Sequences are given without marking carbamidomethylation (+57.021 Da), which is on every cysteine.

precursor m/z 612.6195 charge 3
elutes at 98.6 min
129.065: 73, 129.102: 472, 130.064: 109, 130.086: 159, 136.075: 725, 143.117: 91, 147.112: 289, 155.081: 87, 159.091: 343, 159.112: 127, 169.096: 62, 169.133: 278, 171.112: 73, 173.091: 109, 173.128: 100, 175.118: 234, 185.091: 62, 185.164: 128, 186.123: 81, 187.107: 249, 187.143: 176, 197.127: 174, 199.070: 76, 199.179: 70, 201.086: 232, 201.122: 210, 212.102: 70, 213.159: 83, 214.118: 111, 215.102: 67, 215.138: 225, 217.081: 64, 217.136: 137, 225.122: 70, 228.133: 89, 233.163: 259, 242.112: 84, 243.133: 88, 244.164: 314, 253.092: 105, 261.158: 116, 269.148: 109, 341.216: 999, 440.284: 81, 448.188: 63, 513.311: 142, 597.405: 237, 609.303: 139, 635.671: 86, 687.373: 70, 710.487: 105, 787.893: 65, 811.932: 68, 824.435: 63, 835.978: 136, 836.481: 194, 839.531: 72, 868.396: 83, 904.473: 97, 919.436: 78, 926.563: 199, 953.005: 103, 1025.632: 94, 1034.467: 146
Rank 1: TWHDYGYDTAWVPPK (0.90)
Modifications: none
Molecular formula: C88H114N20O24
Precursor error: +2.8 ppm
Bonds covered: 4 of 14
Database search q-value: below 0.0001
From protein: Grass carp reovirus (GCRV)-induced gene 2i (A0A671XFE0)
Taxon: Sparus aurata
Peak identities: 129.102 (y1-H2O), 130.086 (y1-NH3), 136.075 (immonium Y), 147.112 (y1), 159.091 (immonium W), 171.112 (y3++), 244.164 (y2), 341.216 (y3), 440.284 (y4)

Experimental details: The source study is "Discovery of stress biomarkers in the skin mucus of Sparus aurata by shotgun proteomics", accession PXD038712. The sample was obtained from Sparus aurata. For digestion, trypsin was used. Data acquired on Q Exactive.